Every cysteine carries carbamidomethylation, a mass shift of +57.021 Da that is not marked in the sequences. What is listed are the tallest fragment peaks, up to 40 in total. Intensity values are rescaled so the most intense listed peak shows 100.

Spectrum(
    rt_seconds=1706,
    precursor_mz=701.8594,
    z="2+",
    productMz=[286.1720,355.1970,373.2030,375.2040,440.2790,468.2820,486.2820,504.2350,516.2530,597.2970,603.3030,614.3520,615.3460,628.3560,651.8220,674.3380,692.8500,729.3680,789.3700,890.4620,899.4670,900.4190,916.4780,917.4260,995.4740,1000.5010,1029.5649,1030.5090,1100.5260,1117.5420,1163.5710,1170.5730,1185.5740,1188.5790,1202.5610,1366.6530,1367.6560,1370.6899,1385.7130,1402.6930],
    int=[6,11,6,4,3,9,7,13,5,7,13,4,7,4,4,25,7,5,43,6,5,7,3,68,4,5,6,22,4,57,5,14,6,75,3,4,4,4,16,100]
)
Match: TLASLQDAVEEAR
Posterior probability: 99%
Molecular formula: C58H99N17O23
Matched intensity: 67%
Backbone bonds with an ion: 9 of 12
Protein match: Kinesin motor domain-containing protein (PDIGIT_LOCUS701, A0A9W4XDF8)
Residues: 858-870
Organism: Periconia digitata
Residues whose order the peaks leave open: T1-L2, E11-R13
Peak annotations:
375.2040 y3
504.2350 y4
603.3030 y5
674.3380 y6
789.3700 y7
917.4260 y8
1030.5090 y9
1117.5420 y10
1188.5790 y11
286.1720 b3
373.2030 b4
486.2820 b5
614.3520 b6
729.3680 b7
899.4670 b9
900.4190 y8-17
1100.5260 y10-17
1170.5730 y11-18
355.1970 b4-18
468.2820 b5-18
692.8500 p-18(2+)

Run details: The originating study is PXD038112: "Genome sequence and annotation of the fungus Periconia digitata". Sampled organism(s): Periconia digitata. Recorded for this sample: strain: Y3 (CNCM I-4278); material: mycelium. The enzyme used for digestion was trypsin. Instrument: timsTOF Pro.